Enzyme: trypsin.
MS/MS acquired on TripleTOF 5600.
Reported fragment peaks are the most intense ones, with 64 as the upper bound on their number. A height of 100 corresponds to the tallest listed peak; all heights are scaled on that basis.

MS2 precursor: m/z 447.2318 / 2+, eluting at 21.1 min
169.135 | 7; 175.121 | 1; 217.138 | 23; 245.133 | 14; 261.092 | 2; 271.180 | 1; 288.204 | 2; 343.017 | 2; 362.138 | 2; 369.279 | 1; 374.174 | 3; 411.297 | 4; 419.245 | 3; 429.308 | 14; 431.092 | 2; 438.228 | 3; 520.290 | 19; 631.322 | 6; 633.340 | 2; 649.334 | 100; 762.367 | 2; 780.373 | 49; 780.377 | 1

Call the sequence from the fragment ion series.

The precursor at m/z 447.2318 with charge 2+ has a neutral mass of 892.449 Da.

y series read C-terminus first; origin at water plus a proton (19.018):
y1 175.121: +156.103 = R
y2 288.204: +113.083 = L/I
y3 419.245: +131.041 = M
y4 520.290: +101.045 = T
y5 649.334: +129.044 = E
y6 780.373: +131.039 = M
Last y ion to MH+: 113.08 = L/I

For the b series, read from the N-terminus and start from a proton (1.007):
b2 245.133: +244.126 = perhaps F + P, or L/I + M (order unknown)
b3 374.174: +129.041 = E

The peptide that matches is IMETMIR, with a calculated mass of 892.451 Da. Telling L from I takes more than these masses.

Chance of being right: 0.99
Fragment assignments: 649.334 y5 | 780.373 y6 | 217.138 a2 | 520.290 y4 | 245.133 b2 | 631.322 y5-H2O | 419.245 y3 | 438.228 prec-H2O(2+) | 374.174 b3 | 762.367 y6-H2O | 288.204 y2 | 261.092 int. ME | 362.138 int. MET | 175.121 y1 | 271.180 y2-NH3